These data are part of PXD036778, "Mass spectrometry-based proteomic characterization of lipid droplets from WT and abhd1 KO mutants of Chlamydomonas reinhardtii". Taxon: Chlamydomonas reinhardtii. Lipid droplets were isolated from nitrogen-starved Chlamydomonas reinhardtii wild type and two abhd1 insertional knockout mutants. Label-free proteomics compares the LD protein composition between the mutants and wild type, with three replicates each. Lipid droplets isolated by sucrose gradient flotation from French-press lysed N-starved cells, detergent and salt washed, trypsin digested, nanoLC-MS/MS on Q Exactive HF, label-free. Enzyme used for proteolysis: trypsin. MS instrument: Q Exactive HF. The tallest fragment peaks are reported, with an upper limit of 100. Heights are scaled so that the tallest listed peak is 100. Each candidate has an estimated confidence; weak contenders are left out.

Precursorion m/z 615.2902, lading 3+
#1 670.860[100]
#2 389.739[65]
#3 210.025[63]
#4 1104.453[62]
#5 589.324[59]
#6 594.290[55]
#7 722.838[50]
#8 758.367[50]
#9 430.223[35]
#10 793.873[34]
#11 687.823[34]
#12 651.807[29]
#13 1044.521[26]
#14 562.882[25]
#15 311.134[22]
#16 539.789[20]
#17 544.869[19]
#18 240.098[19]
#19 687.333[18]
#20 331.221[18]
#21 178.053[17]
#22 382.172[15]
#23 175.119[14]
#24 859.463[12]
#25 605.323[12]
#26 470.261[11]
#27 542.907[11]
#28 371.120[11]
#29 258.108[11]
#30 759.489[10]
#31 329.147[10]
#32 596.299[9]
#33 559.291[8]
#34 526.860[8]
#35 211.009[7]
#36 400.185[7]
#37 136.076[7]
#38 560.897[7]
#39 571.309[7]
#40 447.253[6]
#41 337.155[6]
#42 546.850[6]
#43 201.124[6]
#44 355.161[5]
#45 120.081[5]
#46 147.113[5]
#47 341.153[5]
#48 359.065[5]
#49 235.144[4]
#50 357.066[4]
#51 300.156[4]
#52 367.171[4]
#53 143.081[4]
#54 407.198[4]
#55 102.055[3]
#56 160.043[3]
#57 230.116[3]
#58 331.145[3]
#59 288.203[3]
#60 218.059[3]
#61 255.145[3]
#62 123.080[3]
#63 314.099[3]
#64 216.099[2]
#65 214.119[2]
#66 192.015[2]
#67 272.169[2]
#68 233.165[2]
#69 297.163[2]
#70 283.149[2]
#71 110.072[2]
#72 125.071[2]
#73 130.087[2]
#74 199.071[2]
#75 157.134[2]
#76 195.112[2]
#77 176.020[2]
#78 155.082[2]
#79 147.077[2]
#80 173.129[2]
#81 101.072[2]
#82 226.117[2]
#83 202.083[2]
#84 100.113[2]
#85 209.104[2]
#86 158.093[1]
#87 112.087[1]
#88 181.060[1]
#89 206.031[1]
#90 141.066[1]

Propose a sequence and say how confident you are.
EQAAAADAAADAEAAADRR
Conf.: 99%

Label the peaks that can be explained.
| m/z | ion |
|---|---|
| 101.07 | immonium Q |
| 102.06 | a1 |
| 112.09 | immonium R-NH3 |
| 158.09 | y1-NH3 |
| 175.12 | y1 |
| 214.12 | internal AAA |
| 230.12 | a2 |
| 240.10 | b2-H2O |
| 258.11 | b2 |
| 311.13 | b3-H2O |
| 329.15 | b3 |
| 331.22 | y2 |
| 382.17 | b4-H2O |
| 400.19 | b4 |
| 430.22 | y8++ |
| 594.29 | y12++ |
| 651.81 | y13++ |
| 687.33 | y14++ |
| 722.84 | y15++ |
| 758.37 | y16++ |
| 793.87 | y17++ |

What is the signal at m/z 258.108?
The ion b2 gives the peak at m/z 258.108; it corresponds to the first 2 residues (EQ), charge 1+.

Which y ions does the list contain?
y1, y2, y8, y12, y13, y14, y15, y16 and y17.